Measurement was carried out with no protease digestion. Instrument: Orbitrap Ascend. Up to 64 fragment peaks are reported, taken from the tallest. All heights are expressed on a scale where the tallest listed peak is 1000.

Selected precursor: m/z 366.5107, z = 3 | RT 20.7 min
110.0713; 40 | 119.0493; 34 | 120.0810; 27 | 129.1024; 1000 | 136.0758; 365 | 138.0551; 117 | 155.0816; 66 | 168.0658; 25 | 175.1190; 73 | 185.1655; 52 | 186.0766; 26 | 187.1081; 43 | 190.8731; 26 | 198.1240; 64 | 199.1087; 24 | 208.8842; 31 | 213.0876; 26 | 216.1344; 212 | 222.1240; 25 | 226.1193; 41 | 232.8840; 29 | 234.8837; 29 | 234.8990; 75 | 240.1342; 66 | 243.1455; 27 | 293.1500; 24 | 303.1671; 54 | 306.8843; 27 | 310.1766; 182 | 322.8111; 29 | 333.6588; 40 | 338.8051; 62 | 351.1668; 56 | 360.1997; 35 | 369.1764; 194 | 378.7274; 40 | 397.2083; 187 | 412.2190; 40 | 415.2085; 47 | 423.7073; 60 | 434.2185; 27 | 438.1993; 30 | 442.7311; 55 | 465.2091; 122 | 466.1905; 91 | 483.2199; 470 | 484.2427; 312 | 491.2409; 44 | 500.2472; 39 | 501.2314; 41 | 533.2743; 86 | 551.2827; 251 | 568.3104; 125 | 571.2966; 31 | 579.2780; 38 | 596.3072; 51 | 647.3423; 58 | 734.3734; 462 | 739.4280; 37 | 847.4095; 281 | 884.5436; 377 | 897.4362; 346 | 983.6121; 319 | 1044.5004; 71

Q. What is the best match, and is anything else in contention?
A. EAYSRMANR (prob. 99%)

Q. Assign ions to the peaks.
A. imm. Y = 136.0758; y1+ = 175.1190; y3+ = 360.1997; y4+ = 491.2409; y5+ = 647.3423; y6+ = 734.3734; y7+ = 897.4362

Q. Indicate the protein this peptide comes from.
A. Annexin A7 (ANXA7, P20073), residues 381 to 389.

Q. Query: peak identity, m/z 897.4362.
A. Peak at m/z 897.4362, assigned y7+: the last 7 residues (YSRMANR), charge 1+.